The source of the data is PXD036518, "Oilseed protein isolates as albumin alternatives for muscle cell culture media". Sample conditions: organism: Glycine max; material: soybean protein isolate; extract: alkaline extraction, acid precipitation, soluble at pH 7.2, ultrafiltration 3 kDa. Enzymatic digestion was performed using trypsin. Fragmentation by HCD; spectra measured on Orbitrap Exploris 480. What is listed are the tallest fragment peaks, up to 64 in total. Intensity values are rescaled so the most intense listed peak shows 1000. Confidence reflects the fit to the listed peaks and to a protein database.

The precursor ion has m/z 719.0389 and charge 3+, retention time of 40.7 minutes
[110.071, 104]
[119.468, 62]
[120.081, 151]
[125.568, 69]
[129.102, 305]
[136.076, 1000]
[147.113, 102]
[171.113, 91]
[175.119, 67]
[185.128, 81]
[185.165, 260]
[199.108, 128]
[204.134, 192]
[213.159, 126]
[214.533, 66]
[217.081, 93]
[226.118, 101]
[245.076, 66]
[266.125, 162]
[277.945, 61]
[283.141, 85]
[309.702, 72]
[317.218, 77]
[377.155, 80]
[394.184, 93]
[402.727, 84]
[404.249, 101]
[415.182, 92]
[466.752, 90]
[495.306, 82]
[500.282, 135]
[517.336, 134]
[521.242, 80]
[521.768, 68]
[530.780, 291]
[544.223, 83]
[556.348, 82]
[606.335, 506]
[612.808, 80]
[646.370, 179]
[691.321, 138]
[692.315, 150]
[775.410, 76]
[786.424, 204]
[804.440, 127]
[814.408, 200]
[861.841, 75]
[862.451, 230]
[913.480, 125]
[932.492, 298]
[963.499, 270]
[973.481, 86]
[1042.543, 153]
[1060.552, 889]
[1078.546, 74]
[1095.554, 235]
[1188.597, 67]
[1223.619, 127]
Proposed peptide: LVQHQPTQYPTSEELSIGK
ID confidence: very strong
Formula: C95H151N25O32
Theoretical neutral mass: 2154.0957 Da
Share of listed intensity explained: 76%
Bond coverage: 14 of 18
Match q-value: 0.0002
Observed mass: 2154.095 Da
Stretches of unproven order: L1-V2, Q3-Q5, P6-T7
Ion assignments: imm Y = 136.076 | y10 = 1060.552 | b5 = 606.335 | y1-H2O = 129.102 | b8 = 932.492 | y10^2 = 530.780 | y9 = 963.499 | a2 = 185.165 | b9 = 1095.554 | y8 = 862.451 | b7-H2O = 786.424 | y2 = 204.134 | y6 = 646.370 | internal QH = 266.125 | y10-H2O = 1042.543 | y5 = 517.336 | internal PT = 199.108 | b7 = 804.440 | y11 = 1223.619 | b2 = 213.159 | imm H = 110.071 | y1 = 147.113 | internal QP = 226.118 | y4 = 404.249 | internal SE = 217.081 | internal QHQ = 394.184 | internal PTSE = 415.182 | internal IG = 171.113 | b8^2 = 466.752 | b7^2 = 402.727 | internal PTSEE = 544.223 | y3 = 317.218 | y7 = 775.410 | y10-H2O^2 = 521.768